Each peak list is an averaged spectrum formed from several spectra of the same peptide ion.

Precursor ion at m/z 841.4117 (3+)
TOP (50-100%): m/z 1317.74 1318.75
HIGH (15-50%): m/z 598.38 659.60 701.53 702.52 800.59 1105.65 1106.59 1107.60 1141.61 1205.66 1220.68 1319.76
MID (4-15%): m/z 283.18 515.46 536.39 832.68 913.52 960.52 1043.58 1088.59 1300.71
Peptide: EIAHM(ox)PTYFVPDSMSVWNLLR (0.90)
Modified residues: oxidation on M5; Formula: C115H172N28O32S2; Monoisotopic mass: 2521.2134 Da; Intensity explained: 85%; Backbone bonds with an ion: 8 of 20; Order not fixed by the main ion series: E1-M5, P6-F9, S13-S15, N18-R21
Annotation: {"y11": 1317.74, "y11 iso1": 1318.75, "b9": 1106.59, "y5": 701.53, "y9": 1105.65, "b5": 598.38, "b10": 1205.66, "y11^2+": 659.60, "b9 iso1": 1107.60, "y10": 1220.68, "y5 iso1": 702.52, "y6": 800.59, "y4": 515.46, "b9-H2O": 1088.59, "y11-NH3": 1300.71}

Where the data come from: Taxon: Zea mays. Fragment ions were generated by HCD. Fragment tolerance: 0.5 m/z.